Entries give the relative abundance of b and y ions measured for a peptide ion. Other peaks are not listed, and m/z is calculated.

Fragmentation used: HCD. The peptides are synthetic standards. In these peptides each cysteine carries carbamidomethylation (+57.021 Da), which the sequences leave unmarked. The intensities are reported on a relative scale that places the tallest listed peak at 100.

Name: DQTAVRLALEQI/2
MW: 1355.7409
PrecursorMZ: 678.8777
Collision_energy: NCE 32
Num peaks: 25
132.102 22 y1
244.093 100 b2
260.160 52 y2
336.177 3 b6++
345.140 24 b3
389.203 10 y3
392.719 4 b7++
416.178 10 b4
428.238 10 b8++
484.780 6 b9++
502.287 5 y4
515.246 4 b5
549.301 8 b10++
573.324 2 y5
613.330 2 b11++
671.347 18 b6
784.431 16 b7
842.509 22 y7
855.468 62 b8
941.578 29 y8
968.552 70 b9
1012.615 25 y9
1097.595 97 b10
1113.663 41 y10
1225.654 13 b11

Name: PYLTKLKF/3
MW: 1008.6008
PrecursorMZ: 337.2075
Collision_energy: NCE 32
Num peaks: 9
166.086 59 y1
261.123 100 b2
294.181 81 y2
374.207 16 b3
407.265 22 y3
475.255 5 b4
535.360 14 y4
636.408 24 y5
749.492 8 y6

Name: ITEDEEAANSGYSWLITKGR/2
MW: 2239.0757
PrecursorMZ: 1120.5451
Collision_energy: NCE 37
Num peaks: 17
175.119 34 y1
215.139 34 b2
232.140 56 y2
360.235 44 y3
459.209 15 b4
461.283 100 y4
574.367 58 y5
687.451 42 y6
873.531 37 y7
960.562 55 y8
1123.626 21 y9
1180.647 55 y10
1267.679 67 y11
1381.722 64 y12
1452.759 78 y13
1523.797 65 y14
1652.839 17 y15

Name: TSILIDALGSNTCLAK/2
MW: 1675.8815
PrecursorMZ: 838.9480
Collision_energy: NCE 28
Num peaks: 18
147.113 4 y1
189.087 6 b2
218.150 6 y2
302.171 38 b3
415.255 43 b4
491.265 5 y4
528.339 4 b5
592.312 4 y5
643.366 3 b6
706.355 5 y6
714.403 5 b7
793.387 17 y7
850.409 100 y8
963.493 33 y9
1034.530 27 y10
1149.557 85 y11
1262.641 41 y12
1375.725 18 y13